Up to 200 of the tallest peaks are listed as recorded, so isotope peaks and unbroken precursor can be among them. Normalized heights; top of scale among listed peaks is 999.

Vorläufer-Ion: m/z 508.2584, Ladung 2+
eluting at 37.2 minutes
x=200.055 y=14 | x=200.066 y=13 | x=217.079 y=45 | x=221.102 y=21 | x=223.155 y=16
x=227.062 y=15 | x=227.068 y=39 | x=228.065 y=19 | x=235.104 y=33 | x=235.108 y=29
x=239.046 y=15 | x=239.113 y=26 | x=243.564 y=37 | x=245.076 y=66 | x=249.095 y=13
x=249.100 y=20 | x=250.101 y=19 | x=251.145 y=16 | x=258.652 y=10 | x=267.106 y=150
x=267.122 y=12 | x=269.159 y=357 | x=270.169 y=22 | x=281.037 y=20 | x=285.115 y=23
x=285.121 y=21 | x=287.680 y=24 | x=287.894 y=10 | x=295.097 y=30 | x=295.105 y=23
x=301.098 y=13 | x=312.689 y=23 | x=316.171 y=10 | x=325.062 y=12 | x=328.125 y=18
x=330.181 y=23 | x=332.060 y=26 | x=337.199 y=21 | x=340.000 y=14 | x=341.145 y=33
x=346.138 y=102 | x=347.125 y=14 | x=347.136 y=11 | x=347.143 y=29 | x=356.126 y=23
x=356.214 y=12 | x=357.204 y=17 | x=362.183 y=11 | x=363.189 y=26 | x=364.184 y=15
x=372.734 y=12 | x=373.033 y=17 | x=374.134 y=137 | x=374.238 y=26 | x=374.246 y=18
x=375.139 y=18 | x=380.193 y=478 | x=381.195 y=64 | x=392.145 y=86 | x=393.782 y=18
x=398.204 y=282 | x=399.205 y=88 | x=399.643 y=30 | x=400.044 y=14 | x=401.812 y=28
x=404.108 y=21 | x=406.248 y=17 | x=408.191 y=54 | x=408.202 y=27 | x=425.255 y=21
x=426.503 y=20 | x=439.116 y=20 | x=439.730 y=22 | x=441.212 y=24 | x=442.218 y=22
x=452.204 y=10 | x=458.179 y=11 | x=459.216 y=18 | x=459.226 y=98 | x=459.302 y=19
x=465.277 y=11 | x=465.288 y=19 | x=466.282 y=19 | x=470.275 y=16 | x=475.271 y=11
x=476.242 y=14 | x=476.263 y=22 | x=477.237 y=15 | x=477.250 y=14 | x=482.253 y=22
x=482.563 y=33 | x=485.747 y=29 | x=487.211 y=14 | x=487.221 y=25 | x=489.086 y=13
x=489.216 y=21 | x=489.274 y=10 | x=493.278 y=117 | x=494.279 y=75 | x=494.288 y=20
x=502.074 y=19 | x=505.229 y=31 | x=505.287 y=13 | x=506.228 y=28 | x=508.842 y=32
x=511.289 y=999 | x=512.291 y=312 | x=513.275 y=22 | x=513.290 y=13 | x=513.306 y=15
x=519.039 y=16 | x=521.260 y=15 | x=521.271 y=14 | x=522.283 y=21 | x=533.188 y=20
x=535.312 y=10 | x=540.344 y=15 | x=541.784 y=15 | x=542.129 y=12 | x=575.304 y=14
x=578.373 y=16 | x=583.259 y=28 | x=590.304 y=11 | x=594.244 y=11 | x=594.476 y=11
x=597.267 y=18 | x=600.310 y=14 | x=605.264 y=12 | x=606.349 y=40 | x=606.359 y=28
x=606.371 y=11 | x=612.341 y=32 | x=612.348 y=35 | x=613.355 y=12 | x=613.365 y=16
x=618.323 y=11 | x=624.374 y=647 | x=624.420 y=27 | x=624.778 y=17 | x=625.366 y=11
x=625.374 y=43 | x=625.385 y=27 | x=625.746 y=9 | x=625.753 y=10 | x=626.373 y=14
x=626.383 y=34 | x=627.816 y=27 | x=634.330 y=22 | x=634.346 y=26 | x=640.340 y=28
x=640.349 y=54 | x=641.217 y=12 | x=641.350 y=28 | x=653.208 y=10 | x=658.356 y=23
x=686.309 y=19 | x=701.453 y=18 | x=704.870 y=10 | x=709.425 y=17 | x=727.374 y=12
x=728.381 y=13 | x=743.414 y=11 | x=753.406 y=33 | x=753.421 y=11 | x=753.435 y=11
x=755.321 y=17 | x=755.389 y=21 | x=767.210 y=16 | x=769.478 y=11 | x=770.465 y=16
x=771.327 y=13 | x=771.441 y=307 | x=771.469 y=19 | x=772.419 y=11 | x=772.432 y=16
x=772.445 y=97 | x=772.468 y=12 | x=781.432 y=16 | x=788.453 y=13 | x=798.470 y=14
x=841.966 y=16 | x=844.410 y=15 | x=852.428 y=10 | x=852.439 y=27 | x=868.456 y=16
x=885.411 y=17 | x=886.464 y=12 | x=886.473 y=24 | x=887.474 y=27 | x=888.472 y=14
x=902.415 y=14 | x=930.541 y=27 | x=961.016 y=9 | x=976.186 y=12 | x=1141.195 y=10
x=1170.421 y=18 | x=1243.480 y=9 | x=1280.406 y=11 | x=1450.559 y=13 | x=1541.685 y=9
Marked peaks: 217.079 is a2, 227.068 is b2-H2O, 245.076 is b2, 269.159 is y2, 312.689 is y5²⁺, 374.134 is b3-H2O, 374.246 is internal FLL, 375.139 is b3-H2O iso1, 380.193 is y3-H2O, 381.195 is y3-H2O iso1, 392.145 is b3, 398.204 is y3, 399.205 is y3 iso1, 477.237 is a4, 487.221 is b4-H2O, 489.274 is internal DFLL, 493.278 is y4-H2O, 494.279 is y4-H2O iso1, 505.229 is b4, 511.289 is y4, 512.291 is y4 iso1, 513.290 is y4 iso2, 600.310 is b5-H2O, 606.359 is y5-H2O, 624.374 is y5, 753.435 is y6-H2O, 771.441 is y6, 868.456 is y7-H2O, 886.473 is y7
Rank 1: EDFLLEHI, 99%
Mods: none
Monoisotopic mass: 1014.5022 Da
Precursor error: +0.0 ppm
Intensity explained: 55%
Backbone bonds with an ion: 6 of 7
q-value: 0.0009
Protein match: Nischarin (Nisch, Q80TM9)

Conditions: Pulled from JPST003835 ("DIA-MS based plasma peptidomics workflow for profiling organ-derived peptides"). In terms of species, the sample is from Mus musculus. Sample conditions: material: plasma; extract: endogenous peptide extract. The workflow contained no protease digestion step. The mass spectrometer was timsTOF HT.